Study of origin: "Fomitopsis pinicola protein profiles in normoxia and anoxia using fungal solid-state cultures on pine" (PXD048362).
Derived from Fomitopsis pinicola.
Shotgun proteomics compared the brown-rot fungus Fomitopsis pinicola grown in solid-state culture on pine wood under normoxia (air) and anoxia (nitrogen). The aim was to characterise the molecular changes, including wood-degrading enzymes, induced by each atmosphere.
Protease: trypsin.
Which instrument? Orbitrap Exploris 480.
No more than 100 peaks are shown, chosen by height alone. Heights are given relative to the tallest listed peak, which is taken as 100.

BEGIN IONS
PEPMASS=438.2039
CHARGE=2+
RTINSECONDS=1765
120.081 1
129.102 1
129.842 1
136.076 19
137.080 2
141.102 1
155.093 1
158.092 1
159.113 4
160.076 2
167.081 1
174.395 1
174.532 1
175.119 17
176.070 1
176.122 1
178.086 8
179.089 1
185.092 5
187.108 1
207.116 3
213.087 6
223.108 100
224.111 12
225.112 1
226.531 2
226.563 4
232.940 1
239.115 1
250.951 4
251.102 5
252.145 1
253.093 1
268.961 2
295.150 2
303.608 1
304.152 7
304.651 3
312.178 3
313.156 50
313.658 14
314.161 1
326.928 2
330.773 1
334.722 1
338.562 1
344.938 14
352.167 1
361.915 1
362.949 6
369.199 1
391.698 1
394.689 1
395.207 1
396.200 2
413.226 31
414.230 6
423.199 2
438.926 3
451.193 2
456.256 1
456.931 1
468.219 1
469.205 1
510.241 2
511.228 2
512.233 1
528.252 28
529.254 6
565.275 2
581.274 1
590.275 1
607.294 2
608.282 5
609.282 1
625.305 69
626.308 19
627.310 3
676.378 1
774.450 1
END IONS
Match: SYPDTHR [99%]
Elemental formula: C37H54N12O13
Bond coverage: 6 of 6
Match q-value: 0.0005
Neutral mass: 874.393 Da
Cleavage: one end was not made by the enzyme
Fragment matches: 136.076: Imm-Y, 137.080: Imm-Y iso1, 158.092: y1-17, 175.119: y1, 176.122: y1 iso1, 185.092: internal PD-28, 213.087: internal PD, 223.108: a2, 224.111: a2 iso1, 225.112: a2 iso2, 239.115: internal TH, 251.102: b2, 295.150: y2-17, 304.152: y5-18(2+), 304.651: y5-18(2+) iso1, 312.178: y2, 313.156: y5(2+), 313.658: y5(2+) iso1, 314.161: y5(2+) iso2, 394.689: y6(2+), 396.200: y3-17, 413.226: y3, 414.230: y3 iso1, 451.193: internal PDTH, 510.241: y4-18, 511.228: y4-17, 512.233: y4-17 iso1, 528.252: y4, 529.254: y4 iso1, 607.294: y5-18, 608.282: y5-17, 609.282: y5-17 iso1, 625.305: y5, 626.308: y5 iso1, 627.310: y5 iso2